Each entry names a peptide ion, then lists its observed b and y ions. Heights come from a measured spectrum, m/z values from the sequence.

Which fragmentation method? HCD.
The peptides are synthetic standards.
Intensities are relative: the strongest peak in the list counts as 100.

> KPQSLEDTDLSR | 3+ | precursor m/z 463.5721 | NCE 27
175.119 ... 8 y1
188.121 ... 3 y3^2
226.155 ... 14 b2
245.635 ... 2 y4^2
262.151 ... 45 y2
277.668 ... 2 b5^2
296.158 ... 11 y5^2
342.190 ... 4 b6^2
353.672 ... 2 y6^2
354.214 ... 14 b3
375.235 ... 77 y3
399.703 ... 4 b7^2
441.246 ... 30 b4
450.227 ... 10 b8^2
490.262 ... 100 y4
507.741 ... 2 b9^2
554.330 ... 61 b5
591.310 ... 38 y5
683.372 ... 40 b6
706.337 ... 47 y6
798.399 ... 42 b7
835.379 ... 9 y7
899.447 ... 4 b8
1014.474 ... 10 b9

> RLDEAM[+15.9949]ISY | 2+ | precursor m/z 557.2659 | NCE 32
182.081 ... 52 y1
269.113 ... 44 y2
270.192 ... 1 b2
293.153 ... 5 b5^2
366.671 ... 20 b6^2
382.197 ... 2 y3
385.219 ... 10 b3
466.729 ... 12 b8^2
514.262 ... 18 b4
529.233 ... 2 y4
585.299 ... 71 b5
732.334 ... 100 b6
845.419 ... 24 b7
932.451 ... 13 b8

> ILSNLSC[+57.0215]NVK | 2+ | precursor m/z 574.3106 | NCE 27
147.113 ... 3 y1
227.175 ... 35 b2
314.207 ... 5 b3
360.224 ... 2 y3
428.250 ... 5 b4
461.227 ... 3 y8^2
517.769 ... 6 y9^2
520.255 ... 6 y4
541.334 ... 3 b5
607.287 ... 29 y5
720.371 ... 11 y6
834.414 ... 13 y7
921.446 ... 100 y8
1034.530 ... 12 y9

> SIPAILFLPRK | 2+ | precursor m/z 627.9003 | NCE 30
201.123 ... 5 b2
369.213 ... 3 b4
400.267 ... 7 y3
443.797 ... 6 y7^2
479.316 ... 2 y8^2
482.297 ... 2 b5
513.351 ... 8 y4
527.842 ... 100 y9^2
660.419 ... 20 y5
773.503 ... 21 y6
886.587 ... 10 y7
957.624 ... 6 y8
1054.677 ... 18 y9

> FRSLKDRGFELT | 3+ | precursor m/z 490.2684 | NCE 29
120.066 ... 39 y1
233.150 ... 4 y2
304.177 ... 1 b2
452.262 ... 2 b7^2
504.293 ... 1 b4
554.307 ... 5 b9^2
618.828 ... 100 b10^2
661.365 ... 22 y11^2
675.370 ... 36 b11^2

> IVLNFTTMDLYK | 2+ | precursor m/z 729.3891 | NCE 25
147.113 ... 6 y1
213.160 ... 77 b2
310.176 ... 7 y2
326.244 ... 14 b3
423.260 ... 6 y3
440.287 ... 10 b4
538.287 ... 5 y4
587.355 ... 7 b5
623.313 ... 21 y10^2
669.328 ... 8 y5
672.847 ... 5 y11^2
770.375 ... 22 y6
871.423 ... 51 y7
1018.491 ... 41 y8
1132.534 ... 56 y9
1245.618 ... 100 y10
1344.687 ... 8 y11

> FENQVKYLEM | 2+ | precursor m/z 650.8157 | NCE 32
150.058 ... 100 y1
277.118 ... 87 b2
279.101 ... 20 y2
342.175 ... 31 y5^2
391.161 ... 24 b3
455.227 ... 5 b7^2
519.220 ... 47 b4
555.248 ... 6 y4
618.288 ... 44 b5
683.343 ... 64 y5
782.412 ... 29 y6
909.446 ... 51 b7
910.470 ... 27 y7
1022.531 ... 32 b8
1024.513 ... 32 y8
1151.573 ... 16 b9
1153.556 ... 7 y9